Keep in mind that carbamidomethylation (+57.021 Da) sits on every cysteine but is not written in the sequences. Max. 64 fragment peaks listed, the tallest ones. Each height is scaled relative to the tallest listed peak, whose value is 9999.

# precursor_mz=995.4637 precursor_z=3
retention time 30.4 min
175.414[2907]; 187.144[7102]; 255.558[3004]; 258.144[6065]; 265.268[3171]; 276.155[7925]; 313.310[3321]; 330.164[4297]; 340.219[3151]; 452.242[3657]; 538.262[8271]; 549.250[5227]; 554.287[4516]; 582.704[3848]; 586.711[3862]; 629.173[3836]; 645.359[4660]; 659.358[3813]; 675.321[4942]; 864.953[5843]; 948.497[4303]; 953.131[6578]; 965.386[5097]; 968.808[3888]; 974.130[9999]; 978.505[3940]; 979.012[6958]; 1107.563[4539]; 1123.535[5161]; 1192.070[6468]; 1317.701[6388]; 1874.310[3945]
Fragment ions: 276.155 [y2]; 549.250 [y5]; 330.164 [b3]; 538.262 [b5]; 675.321 [b6]; 1107.563 [b9]; 554.287 [b9++]; 1317.701 [b11]; 659.358 [b11++]; 978.505 [b17++]; 258.144 [y2-H2O]; 965.386 [y9-CH4SO]; 187.144 [a2]; 974.130 [p-CH4SO+++]; 979.012 [b17++ M+1]
Possible identities:
1. TIDAHHYLRPIPQGQLDGM(+15.99)EM(+15.99)SADEK: 0.90
Mods: oxidation on M19 and oxidation on M21 | Theoretical neutral mass: 2983.3804 Da | Protein: RagB/SusD domain protein (Fjoh_3881, A5FD24) | Protein positions: 613-638

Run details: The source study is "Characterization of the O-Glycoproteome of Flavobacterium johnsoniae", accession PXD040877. Sample from Flavobacterium johnsoniae UW101. Sample conditions: strain: UW101; extract: SDS-PAGE gel bands, trypsin digest. Enzymatic digestion was performed using trypsin. Instrument used: Orbitrap Fusion Lumos.